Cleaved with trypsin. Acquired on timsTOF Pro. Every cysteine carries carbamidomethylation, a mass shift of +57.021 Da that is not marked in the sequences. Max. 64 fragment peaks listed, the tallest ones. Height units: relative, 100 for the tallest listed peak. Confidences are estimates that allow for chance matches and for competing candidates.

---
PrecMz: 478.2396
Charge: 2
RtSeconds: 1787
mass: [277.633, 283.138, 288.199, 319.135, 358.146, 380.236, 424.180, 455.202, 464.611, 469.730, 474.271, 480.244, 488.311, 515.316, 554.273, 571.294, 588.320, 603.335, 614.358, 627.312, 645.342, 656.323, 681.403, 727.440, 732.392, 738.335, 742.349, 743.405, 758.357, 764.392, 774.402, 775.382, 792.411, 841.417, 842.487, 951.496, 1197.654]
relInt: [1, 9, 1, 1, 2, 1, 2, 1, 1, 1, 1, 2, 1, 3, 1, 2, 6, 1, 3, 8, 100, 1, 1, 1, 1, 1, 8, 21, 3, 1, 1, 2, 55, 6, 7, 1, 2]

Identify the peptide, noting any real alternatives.
YFGNWLR
Chance of being right: 0.98

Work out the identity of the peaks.
288.199  y2
469.730  precursor-17^2
571.294  y4-17
588.320  y4
645.342  y5
775.382  y6-17
792.411  y6

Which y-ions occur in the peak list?
y2, y4, y5 and y6.

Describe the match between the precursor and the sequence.
A theoretical m/z of 478.2429 puts the error at -6.8 ppm.

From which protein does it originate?
Het-C-domain-containing protein (PDIGIT_LOCUS12639, A0A9W4UNZ0), residues 76 to 82.

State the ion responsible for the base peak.
Peak at m/z 645.342, assigned y5: the last 5 residues (GNWLR), charge 1+.